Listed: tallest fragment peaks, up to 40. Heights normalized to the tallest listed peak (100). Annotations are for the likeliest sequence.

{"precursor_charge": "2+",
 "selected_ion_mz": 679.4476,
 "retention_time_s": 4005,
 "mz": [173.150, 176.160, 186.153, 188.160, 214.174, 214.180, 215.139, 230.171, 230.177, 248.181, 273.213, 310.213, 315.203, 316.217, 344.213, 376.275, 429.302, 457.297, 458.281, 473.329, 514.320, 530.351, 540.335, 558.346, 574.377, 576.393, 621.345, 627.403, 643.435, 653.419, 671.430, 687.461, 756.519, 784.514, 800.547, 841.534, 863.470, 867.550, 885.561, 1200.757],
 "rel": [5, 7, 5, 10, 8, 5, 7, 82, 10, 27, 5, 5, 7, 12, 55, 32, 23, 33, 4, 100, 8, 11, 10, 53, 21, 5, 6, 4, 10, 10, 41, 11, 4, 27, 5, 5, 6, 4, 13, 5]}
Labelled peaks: 376.275 (y1 +K(+229.16)), 473.329 (y2 +P), 574.377 (y3 +T), 687.461 (y4 +L), 800.547 (y5 +L), 344.213 (b1 +(+229.16)-N), 457.297 (b2 +L), 558.346 (b3 +T), 671.430 (b4 +L), 784.514 (b5 +L), 885.561 (b6 +T), 540.335 (b3-H2O), 653.419 (b4-H2O), 867.550 (b6-H2O), 316.217 (a1), 429.302 (a2), 530.351 (a3), 643.435 (a4), 756.519 (a5), 215.139 (int. LT), 230.171 (tag ion)
Proposed peptides:
1. (+229.16)-NLTLLTPK(+229.16): very high
Chemical formula: C57[13C]8H114N12[15N]2O16 | Calculated monoisotopic mass: 1356.8746 Da | Matched intensity: 81% | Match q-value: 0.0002 | Order not fixed by the main ion series: none

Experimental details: The sample was taken from Mus musculus. The digest was prepared with trypsin. The instrument in this experiment was Q Exactive HF; ions were fragmented by HCD.